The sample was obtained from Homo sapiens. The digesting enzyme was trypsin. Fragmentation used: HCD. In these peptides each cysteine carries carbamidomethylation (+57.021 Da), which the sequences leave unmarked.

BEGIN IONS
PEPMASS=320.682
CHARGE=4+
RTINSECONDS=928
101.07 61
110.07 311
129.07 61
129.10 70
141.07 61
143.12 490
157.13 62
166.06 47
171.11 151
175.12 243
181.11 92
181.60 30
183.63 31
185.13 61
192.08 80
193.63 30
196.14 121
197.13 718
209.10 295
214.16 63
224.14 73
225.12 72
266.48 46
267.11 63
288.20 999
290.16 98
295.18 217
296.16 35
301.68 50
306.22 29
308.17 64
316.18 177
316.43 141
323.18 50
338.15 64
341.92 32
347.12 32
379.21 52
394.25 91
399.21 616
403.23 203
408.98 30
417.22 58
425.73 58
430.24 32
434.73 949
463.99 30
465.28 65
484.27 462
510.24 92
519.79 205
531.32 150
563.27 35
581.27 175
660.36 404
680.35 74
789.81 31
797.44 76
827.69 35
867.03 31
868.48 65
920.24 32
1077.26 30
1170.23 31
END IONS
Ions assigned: {"y1": 175.12, "y2": 288.20, "y3": 403.23, "y4": 531.32, "y5": 660.36, "y6²⁺": 399.21, "y6³⁺": 266.48, "y7²⁺": 434.73, "y7³⁺": 290.16, "y8²⁺": 484.27, "y8³⁺": 323.18, "y9²⁺": 519.79, "y7-H2O²⁺": 425.73, "b2-H2O": 224.14, "b2-NH3": 225.12, "b3-H2O": 295.18, "b3-NH3": 296.16, "b4-H2O": 394.25, "b5-H2O": 465.28, "b6-H2O²⁺": 301.68, "b8-H2O²⁺": 430.24, "a1": 101.07, "a2": 214.16, "precursor-H2O⁴⁺": 316.18, "precursor-NH3⁴⁺": 316.43, "internal AV-CO": 143.12, "internal LA-CO": 157.13, "internal AV": 171.11, "internal AH-CO": 181.11, "internal LA": 185.13, "internal AH": 209.10, "internal HE": 267.11, "internal VAH": 308.17, "H immonium": 110.07}
Rank 1: QLAVAHEKDIR
How sure: high
Monoisotopic mass: 1278.7044 Da | Explained intensity: 76% | Bonds covered: 9 of 10 | Source protein: Electron transfer flavoprotein-ubiquinone oxidoreductase, mitochondrial (ETFDH, Q16134) | Observed mass: 1278.699 Da